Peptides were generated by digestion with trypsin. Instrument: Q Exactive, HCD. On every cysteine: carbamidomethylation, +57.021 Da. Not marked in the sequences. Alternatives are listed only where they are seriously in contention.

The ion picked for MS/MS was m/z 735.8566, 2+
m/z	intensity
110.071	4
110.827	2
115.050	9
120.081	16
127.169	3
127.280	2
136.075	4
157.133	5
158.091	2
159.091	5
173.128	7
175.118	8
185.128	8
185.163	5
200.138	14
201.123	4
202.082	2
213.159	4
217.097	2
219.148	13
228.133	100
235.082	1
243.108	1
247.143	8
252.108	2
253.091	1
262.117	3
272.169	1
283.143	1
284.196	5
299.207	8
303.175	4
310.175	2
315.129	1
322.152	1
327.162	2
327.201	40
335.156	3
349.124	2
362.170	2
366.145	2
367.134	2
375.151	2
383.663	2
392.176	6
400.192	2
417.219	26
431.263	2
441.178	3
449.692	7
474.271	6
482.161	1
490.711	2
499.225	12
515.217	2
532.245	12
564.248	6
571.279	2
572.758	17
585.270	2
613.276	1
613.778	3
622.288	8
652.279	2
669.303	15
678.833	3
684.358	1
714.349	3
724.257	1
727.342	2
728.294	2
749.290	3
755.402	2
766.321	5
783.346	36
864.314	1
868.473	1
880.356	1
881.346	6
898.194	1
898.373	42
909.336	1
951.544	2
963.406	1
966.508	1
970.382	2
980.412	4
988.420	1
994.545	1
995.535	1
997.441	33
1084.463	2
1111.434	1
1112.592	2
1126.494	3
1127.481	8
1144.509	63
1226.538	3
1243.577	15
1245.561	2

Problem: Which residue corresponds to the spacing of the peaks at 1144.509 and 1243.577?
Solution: The match is valine (V): gap 99.068, residue mass 99.068.

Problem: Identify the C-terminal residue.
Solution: R, arginine.

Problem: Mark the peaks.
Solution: 175.118 is y1 | 303.175 is y2 | 417.219 is y3 | 532.245 is y4 | 669.303 is y5 | 783.346 is y6 | 392.176 is y6 2+ | 898.373 is y7 | 449.692 is y7 2+ | 997.441 is y8 | 499.225 is y8 2+ | 1144.509 is y9 | 572.758 is y9 2+ | 1243.577 is y10 | 622.288 is y10 2+ | 678.833 is y11 2+ | 115.050 is b1 | 228.133 is b2 | 327.201 is b3 | 474.271 is b4 | 158.091 is y1-NH3 | 400.192 is y3-NH3 | 515.217 is y4-NH3 | 652.279 is y5-NH3 | 766.321 is y6-NH3 | 383.663 is y6-NH3 2+ | 880.356 is y7-H2O | 881.346 is y7-NH3 | 441.178 is y7-NH3 2+ | 980.412 is y8-NH3 | 490.711 is y8-NH3 2+ | 1126.494 is y9-H2O | 1127.481 is y9-NH3 | 564.248 is y9-NH3 2+ | 613.778 is y10-NH3 2+ | 200.138 is a2 | 299.207 is a3 | 727.342 is p-NH3 2+ | 185.163 is int(LV-CO) | 213.159 is int(LV) | 219.148 is int(VF-CO) | 243.108 is int(NQ) | 247.143 is int(VF) | 252.108 is int(NH) | 253.091 is int(HD) | 362.170 is int(FVD) | 367.134 is int(DNH) | 482.161 is int(DNHD) | 110.071 is H immonium | 120.081 is F immonium

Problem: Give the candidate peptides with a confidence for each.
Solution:
#1 [Carbamyl]-ALVFVDNHDNQR (90%)

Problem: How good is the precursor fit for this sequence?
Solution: The calculated m/z is 735.8578, so the error is -1.7 ppm.